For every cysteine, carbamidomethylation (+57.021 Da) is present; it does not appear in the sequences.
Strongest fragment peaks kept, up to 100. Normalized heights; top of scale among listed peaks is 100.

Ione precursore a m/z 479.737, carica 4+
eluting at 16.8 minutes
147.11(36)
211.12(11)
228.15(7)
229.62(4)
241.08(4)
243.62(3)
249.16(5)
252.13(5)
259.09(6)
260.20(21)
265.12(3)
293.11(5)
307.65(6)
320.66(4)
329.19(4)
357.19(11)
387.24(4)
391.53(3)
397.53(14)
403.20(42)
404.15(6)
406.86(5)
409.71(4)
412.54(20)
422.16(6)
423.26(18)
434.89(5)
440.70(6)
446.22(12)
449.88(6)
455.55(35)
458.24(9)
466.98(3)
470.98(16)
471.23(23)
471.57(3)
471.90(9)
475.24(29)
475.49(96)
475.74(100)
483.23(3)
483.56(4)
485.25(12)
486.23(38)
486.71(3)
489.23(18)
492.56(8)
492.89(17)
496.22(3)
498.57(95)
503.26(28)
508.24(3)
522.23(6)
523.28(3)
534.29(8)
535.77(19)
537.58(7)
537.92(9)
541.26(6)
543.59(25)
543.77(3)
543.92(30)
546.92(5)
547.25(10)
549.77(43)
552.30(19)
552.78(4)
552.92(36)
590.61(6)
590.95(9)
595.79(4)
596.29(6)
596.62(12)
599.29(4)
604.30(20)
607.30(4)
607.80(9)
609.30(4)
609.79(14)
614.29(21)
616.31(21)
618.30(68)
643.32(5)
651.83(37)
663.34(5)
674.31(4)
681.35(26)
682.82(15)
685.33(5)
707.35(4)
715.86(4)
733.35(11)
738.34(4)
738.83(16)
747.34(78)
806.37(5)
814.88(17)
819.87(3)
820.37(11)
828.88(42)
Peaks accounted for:
* 147.11 = y1
* 260.20 = y2
* 423.26 = y3
* 552.30 = y4
* 681.35 = y5
* 409.71 = y6(2+)
* 616.31 = y9(2+)
* 651.83 = y10(2+)
* 434.89 = y10(3+)
* 715.86 = y11(2+)
* 228.15 = b2
* 357.19 = b3
* 486.23 = b4
* 243.62 = b4(2+)
* 614.29 = b5
* 307.65 = b5(2+)
* 685.33 = b6
* 485.25 = b8(2+)
* 549.77 = b9(2+)
* 618.30 = b10(2+)
* 412.54 = b10(3+)
* 682.82 = b11(2+)
* 455.55 = b11(3+)
* 747.34 = b12(2+)
* 498.57 = b12(3+)
* 828.88 = b13(2+)
* 552.92 = b13(3+)
* 590.61 = b14(3+)
* 534.29 = y4-H2O
* 663.34 = y5-H2O
* 543.77 = y8-NH3(2+)
* 607.30 = y9-H2O(2+)
* 607.80 = y9-NH3(2+)
* 643.32 = y10-NH3(2+)
* 707.35 = y11-NH3(2+)
* 211.12 = b2-NH3
* 541.26 = b9-NH3(2+)
* 609.30 = b10-H2O(2+)
* 609.79 = b10-NH3(2+)
* 674.31 = b11-NH3(2+)
* 738.34 = b12-H2O(2+)
* 738.83 = b12-NH3(2+)
* 819.87 = b13-H2O(2+)
* 820.37 = b13-NH3(2+)
* 329.19 = a3
* 458.24 = a4
* 475.24 = parent-H2O(4+)
* 475.49 = parent-NH3(4+)
* 241.08 = internal EE-H2O
* 259.09 = internal EE
* 265.12 = internal EY-CO
* 293.11 = internal EY
* 404.15 = internal EEY-H2O
* 422.16 = internal EEY
* 475.74 = parent-NH3(4+) isotope
* 590.95 = b14(3+) isotope
Likeliest peptide: AREEQAQREHEEYLK
ID confidence: firm
PTMs: none | Molecular formula: C80H126N26O29 | Monoisotopic mass: 1914.9184 Da | Protein match: DDRGK domain-containing protein 1 (DDRGK1, Q96HY6) | Position in protein: 177-191 | Taxon: Homo sapiens | Stretches of unproven order: A1-R2, Q7-R8

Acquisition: Species in the dataset: Homo sapiens and Mus musculus. Sample details: genotype: JMJD5 catalytically dead mutant. Protein digestion was performed with trypsin. Spectra were acquired by HCD fragmentation; the instrument was Orbitrap Fusion Lumos.